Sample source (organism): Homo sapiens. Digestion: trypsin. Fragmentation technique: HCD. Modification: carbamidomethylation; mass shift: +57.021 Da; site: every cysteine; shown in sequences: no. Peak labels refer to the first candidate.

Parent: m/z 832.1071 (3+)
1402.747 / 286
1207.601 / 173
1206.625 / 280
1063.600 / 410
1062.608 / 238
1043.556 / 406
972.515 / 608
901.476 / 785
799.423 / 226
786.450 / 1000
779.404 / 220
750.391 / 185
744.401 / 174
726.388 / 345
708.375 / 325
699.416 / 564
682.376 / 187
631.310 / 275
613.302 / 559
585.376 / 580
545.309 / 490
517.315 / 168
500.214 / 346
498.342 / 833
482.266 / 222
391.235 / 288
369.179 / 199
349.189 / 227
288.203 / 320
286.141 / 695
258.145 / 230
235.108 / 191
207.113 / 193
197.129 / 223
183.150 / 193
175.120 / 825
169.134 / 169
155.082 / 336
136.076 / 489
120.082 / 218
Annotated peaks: 136.076: immonium Y, 155.082: internal PG, 169.134: internal PV-28, 175.120: y1, 197.129: internal PV, 207.113: internal YA-28, 235.108: internal YA, 258.145: a3, 286.141: b3, 288.203: y2, 349.189: internal PGPP, 391.235: internal PPPV, 482.266: b5-18, 498.342: y4, 545.309: internal PGPPPV, 585.376: y5, 613.302: b6-18, 631.310: b6, 699.416: y6, 726.388: b7-18, 744.401: b7, 750.391: y14^2, 786.450: y7, 901.476: y8, 972.515: y9, 1043.556: y10, 1206.625: y11, 1402.747: y13
Proposed peptide: DGLLTMLPGPPPVYAADSNSPLLR (99%)
Mods: none | Formula: C112H180N28O34S | Calculated monoisotopic mass: 2493.2937 Da | Precursor mass error: +2.3 ppm | Intensity explained: 80% | Backbone bonds with an ion: 15 of 23 | Precursor neutral mass: 2493.299 Da